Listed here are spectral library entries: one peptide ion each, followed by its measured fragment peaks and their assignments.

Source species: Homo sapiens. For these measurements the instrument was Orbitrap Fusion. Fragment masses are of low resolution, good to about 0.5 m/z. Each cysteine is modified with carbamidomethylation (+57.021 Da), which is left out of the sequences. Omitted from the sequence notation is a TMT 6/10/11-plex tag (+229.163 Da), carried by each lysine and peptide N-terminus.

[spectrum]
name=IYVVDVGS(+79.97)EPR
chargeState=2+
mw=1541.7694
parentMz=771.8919
质荷比 | 相对强度 [%] | 归属
136.09 | 2 | 
155.07 | 1 | 
169.01 | 1 | 
175.03 | 2 | y1
212.10 | 1 | 
226.03 | 2 | 
230.12 | 9 | 
231.02 | 2 | 
244.07 | 1 | 
255.03 | 4 | y2-17
272.12 | 19 | y2
273.08 | 6 | 
299.13 | 1 | 
301.20 | 2 | 
315.20 | 6 | a1
343.20 | 7 | b1
344.18 | 2 | 
351.39 | 1 | 
359.05 | 1 | 
376.17 | 2 | 
401.07 | 2 | 
445.29 | 2 | 
450.11 | 1 | 
459.23 | 2 | 
478.09 | 1 | 
506.25 | 4 | b2
507.23 | 3 | 
512.27 | 1 | 
527.22 | 1 | y5-98
573.65 | 2 | 
590.28 | 1 | 
605.39 | 4 | b3
606.32 | 3 | 
626.23 | 10 | y6-98
627.22 | 9 | 
628.31 | 1 | 
659.67 | 1 | 
704.36 | 3 | b4
705.42 | 2 | 
714.31 | 7 | 
723.30 | 100 | precursor-98^2
723.91 | 9 | 
732.35 | 5 | 
734.31 | 1 | 
744.36 | 3 | 
754.18 | 1 | 
762.45 | 1 | 
819.43 | 8 | b5
820.39 | 10 | 
840.37 | 1 | y8-98
841.25 | 2 | 
918.46 | 2 | 
919.34 | 2 | 
940.22 | 2 | 
1103.42 | 8 | 
1146.45 | 2 | 
1173.46 | 3 | b9-98
1174.57 | 7 | 
1216.47 | 2 | 
1287.53 | 1 | 
1288.56 | 3 | 
1289.53 | 1 | 
1290.58 | 6 | 
1291.53 | 6 | 
How sure: 99%

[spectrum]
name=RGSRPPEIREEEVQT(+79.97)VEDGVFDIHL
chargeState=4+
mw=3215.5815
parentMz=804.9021
质荷比 | 相对强度 [%] | 归属
251.07 | 4 | y2-18
269.11 | 12 | y2
382.20 | 12 | y3
539.42 | 5 | 
545.08 | 4 | 
625.94 | 4 | 
644.31 | 6 | y5
645.05 | 6 | 
658.36 | 5 | a4
669.13 | 4 | 
686.25 | 8 | b4
687.04 | 4 | 
692.60 | 11 | 
719.03 | 4 | 
724.57 | 4 | 
725.24 | 11 | b16^3 or y6-18
735.50 | 9 | b17-98^3
736.53 | 4 | 
740.90 | 8 | 
741.97 | 6 | 
743.47 | 10 | y6
747.81 | 36 | 
752.10 | 14 | 
756.39 | 9 | 
760.68 | 8 | 
762.76 | 4 | 
765.45 | 16 | b5-18
766.62 | 6 | b5-18 isotope
767.94 | 20 | 
769.00 | 8 | 
772.30 | 49 | 
773.76 | 26 | b18-98^3 or y19-18^3
785.09 | 6 | 
785.86 | 6 | 
787.27 | 8 | 
788.58 | 5 | 
789.70 | 4 | 
793.05 | 6 | 
794.12 | 6 | 
796.03 | 15 | 
825.87 | 20 | b20-98^3 or b19^3
838.08 | 4 | 
852.44 | 4 | 
858.61 | 14 | b20^3
875.17 | 6 | 
899.45 | 5 | 
907.54 | 18 | b21^3
908.41 | 4 | 
913.42 | 99 | b22-98^3
914.56 | 6 | 
915.45 | 4 | 
937.13 | 4 | 
940.08 | 14 | 
945.41 | 17 | 
946.10 | 100 | b22^3
947.09 | 6 | 
951.05 | 42 | b23-98^3
951.75 | 8 | 
983.71 | 42 | b23^3
984.38 | 4 | 
997.75 | 6 | 
998.66 | 11 | 
1226.49 | 4 | y11-98
1418.42 | 8 | b22^2
How sure: 98%

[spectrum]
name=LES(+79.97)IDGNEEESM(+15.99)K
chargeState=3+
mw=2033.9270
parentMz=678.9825
质荷比 | 相对强度 [%] | 归属
230.16 | 71 | 
231.15 | 20 | 
241.08 | 21 | 
258.96 | 19 | 
273.79 | 18 | 
283.92 | 16 | 
305.72 | 28 | y3^2
313.82 | 88 | 
327.80 | 21 | 
329.28 | 22 | 
343.16 | 29 | b1
352.37 | 16 | 
376.22 | 100 | y1
377.14 | 26 | y1 isotope
385.05 | 41 | 
385.78 | 20 | 
413.90 | 20 | b6-98^2
439.34 | 24 | 
459.17 | 37 | 
462.21 | 16 | 
472.22 | 42 | b2
523.23 | 60 | y2
524.20 | 16 | y2 isotope
526.49 | 16 | 
535.50 | 47 | 
541.27 | 31 | b3-98
542.31 | 15 | b3-98 isotope
546.21 | 83 | 
547.22 | 32 | 
584.70 | 27 | y8^2 or b8^2
592.06 | 19 | 
610.20 | 79 | y3
611.21 | 36 | 
626.36 | 17 | 
646.36 | 19 | precursor-98^3
654.38 | 77 | b4-98
655.31 | 41 | b4-98 isotope
657.33 | 28 | 
658.22 | 19 | 
662.21 | 27 | 
663.22 | 34 | 
664.24 | 26 | 
675.30 | 65 | 
676.30 | 25 | 
694.35 | 15 | 
695.30 | 20 | 
696.36 | 25 | 
739.29 | 49 | y4
740.28 | 37 | 
769.36 | 55 | b5-98
770.36 | 42 | 
804.37 | 25 | 
826.38 | 28 | b6-98
827.33 | 24 | 
867.33 | 26 | b5
868.27 | 36 | y5
869.32 | 17 | y5 isotope
924.32 | 18 | b6
940.35 | 27 | 
941.40 | 38 | 
1038.44 | 21 | b7
1039.31 | 15 | b7 isotope
1069.46 | 16 | b8-98
1070.48 | 18 | 
How sure: 99%